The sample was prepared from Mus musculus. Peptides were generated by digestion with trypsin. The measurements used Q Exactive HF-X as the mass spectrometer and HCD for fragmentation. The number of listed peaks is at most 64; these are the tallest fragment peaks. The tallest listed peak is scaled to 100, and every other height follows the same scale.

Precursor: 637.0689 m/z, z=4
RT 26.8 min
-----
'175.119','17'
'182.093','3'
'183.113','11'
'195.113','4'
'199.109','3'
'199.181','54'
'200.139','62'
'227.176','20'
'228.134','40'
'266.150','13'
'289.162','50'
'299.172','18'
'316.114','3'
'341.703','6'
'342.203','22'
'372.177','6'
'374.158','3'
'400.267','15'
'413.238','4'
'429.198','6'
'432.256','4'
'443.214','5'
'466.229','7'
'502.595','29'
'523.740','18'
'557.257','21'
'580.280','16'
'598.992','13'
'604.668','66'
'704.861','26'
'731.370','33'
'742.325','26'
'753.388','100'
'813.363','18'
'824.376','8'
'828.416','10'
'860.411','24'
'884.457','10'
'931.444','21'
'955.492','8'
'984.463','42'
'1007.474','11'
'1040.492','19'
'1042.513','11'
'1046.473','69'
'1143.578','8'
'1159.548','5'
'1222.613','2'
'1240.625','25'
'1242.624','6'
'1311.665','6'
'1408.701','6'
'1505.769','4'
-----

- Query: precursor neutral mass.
  Using (m/z − 1.00728) × 4, the mass is 2544.246 Da.

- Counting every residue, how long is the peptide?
  Residue count: 24.

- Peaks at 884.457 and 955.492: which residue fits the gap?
  The observed gap, 71.035, agrees with the residue mass of alanine (A), 71.037.

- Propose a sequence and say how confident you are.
  NLAPHHASPDPPAPTSASDLHREK (secure, 99%)

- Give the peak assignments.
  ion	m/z
a(2)	200.139
b(2)	228.134
internal PPA	266.150
b(3)	299.172
y(5)^2	341.703
internal PHH	372.177
y(3)	432.256
internal APHH	443.214
y(14)^3	502.595
y(13)^2	704.861
y(14)^2	753.388
b(8)	828.416
y(7)	884.457
y(8)	955.492
b(10)	1040.492
y(10)	1143.578
y(11)-H2O	1222.613
y(11)	1240.625
y(12)	1311.665
y(13)	1408.701
y(14)	1505.769

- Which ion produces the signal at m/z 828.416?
  m/z 828.416, ion b(8), the first 8 residues (NLAPHHAS), charge 1+.

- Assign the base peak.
  The m/z 753.388 peak is y(14)^2, meaning the last 14 residues (PPAPTSASDLHREK), charge 2+.